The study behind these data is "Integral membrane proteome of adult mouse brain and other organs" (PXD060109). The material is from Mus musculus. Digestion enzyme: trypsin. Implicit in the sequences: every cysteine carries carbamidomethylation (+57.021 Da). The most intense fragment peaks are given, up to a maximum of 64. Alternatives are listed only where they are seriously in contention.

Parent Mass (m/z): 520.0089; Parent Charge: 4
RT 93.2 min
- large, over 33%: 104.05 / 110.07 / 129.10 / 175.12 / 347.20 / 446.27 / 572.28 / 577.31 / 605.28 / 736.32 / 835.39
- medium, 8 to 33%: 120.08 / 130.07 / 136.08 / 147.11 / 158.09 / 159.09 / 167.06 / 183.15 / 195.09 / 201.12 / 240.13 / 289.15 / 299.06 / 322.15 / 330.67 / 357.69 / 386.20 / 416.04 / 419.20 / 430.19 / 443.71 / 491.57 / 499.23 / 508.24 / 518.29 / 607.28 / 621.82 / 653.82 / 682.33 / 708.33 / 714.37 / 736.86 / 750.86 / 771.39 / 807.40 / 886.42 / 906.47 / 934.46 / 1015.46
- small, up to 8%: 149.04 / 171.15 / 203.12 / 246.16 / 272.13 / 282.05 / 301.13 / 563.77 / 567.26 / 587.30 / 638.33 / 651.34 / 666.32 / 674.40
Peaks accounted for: {"104.05": "imm. M", "110.07": "imm. H", "120.08": "imm. F", "158.09": "y1-NH3", "159.09": "imm. W", "175.12": "y1", "195.09": "int(GH)", "201.12": "int(VT)", "246.16": "y2", "272.13": "b2", "347.20": "y3", "357.69": "y6^2", "386.20": "y7^2", "419.20": "b3", "430.19": "int(KEDG)", "443.71": "y8^2", "446.27": "y4", "499.23": "y9-H2O^2", "508.24": "y9^2", "563.77": "y10-NH3^2", "572.28": "y10^2", "577.31": "y5", "587.30": "b9-H2O^2", "605.28": "b4", "621.82": "y11^2", "653.82": "b10^2", "682.33": "b11^2", "714.37": "y6", "736.32": "b5", "736.86": "y13^2", "750.86": "b12^2", "771.39": "y7", "807.40": "a6", "835.39": "b6", "886.42": "y8", "906.47": "a7", "934.46": "b7", "1015.46": "y9"}
Peptide candidates:
1) DRFWMVVKEDGHMVTAR (near certain)
Calculated mass: 2076.0033 Da
Precursor mass error: +1.5 ppm
Matched intensity: 70%
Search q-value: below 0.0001
Organism: Mus musculus
Observed mass: 2076.006 Da